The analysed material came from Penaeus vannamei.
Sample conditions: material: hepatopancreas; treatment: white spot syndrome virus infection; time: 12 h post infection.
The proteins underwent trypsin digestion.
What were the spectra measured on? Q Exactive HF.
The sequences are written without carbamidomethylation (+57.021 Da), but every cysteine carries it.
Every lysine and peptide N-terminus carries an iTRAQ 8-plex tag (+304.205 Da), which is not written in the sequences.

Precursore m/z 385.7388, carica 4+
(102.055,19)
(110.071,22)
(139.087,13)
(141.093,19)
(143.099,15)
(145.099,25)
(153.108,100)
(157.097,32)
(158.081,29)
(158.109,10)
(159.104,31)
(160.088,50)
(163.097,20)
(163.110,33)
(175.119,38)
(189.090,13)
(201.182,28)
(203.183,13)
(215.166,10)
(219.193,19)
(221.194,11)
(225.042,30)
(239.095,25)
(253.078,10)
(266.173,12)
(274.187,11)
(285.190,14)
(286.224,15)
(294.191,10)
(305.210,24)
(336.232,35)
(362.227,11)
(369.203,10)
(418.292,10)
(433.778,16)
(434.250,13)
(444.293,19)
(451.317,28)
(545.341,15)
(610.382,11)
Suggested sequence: EKETGIVR (90%)
Chemical formula: C53[13C]14H118N18[15N]2O20
Monoisotopic mass: 1538.9242 Da
Error: +1.3 ppm
Intensity explained: 18%
Protein match: GDP-mannose 4,6-dehydratase (C7M84_015328, A0A3R7M410)
Residues: 287-294
Organism: Penaeus vannamei
Neutral mass: 1538.926 Da
Order not shown by the fragments: G5-I6
Fragment assignments: 102.055 (immonium E), 175.119 (y1), 274.187 (y2), 305.210 (cleaved tag), 433.778 (b2^2+), 434.250 (b1), 444.293 (y4), 545.341 (y5)